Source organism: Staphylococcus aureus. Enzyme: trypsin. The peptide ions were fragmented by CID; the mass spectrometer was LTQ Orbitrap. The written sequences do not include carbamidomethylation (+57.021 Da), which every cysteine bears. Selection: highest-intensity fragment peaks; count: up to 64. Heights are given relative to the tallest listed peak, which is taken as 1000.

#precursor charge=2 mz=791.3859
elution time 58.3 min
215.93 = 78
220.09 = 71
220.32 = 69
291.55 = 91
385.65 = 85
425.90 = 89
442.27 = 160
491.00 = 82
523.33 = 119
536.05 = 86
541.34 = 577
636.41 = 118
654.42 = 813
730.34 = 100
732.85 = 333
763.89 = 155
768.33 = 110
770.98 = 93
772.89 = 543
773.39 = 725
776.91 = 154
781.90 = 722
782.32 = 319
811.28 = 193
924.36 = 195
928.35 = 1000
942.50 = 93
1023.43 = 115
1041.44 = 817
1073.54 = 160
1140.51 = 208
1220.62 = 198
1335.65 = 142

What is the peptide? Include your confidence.
VASALVICQMFDEV (high)

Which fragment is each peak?
| m/z | ion |
|---|---|
| 768.33 | y(6) |
| 928.35 | y(7) |
| 1041.44 | y(8) |
| 1140.51 | y(9) |
| 442.27 | b(5) |
| 541.34 | b(6) |
| 654.42 | b(7) |
| 942.50 | b(9) |
| 1073.54 | b(10) |
| 1220.62 | b(11) |
| 1335.65 | b(12) |
| 1023.43 | y(8)-H2O |
| 523.33 | b(6)-H2O |
| 636.41 | b(7)-H2O |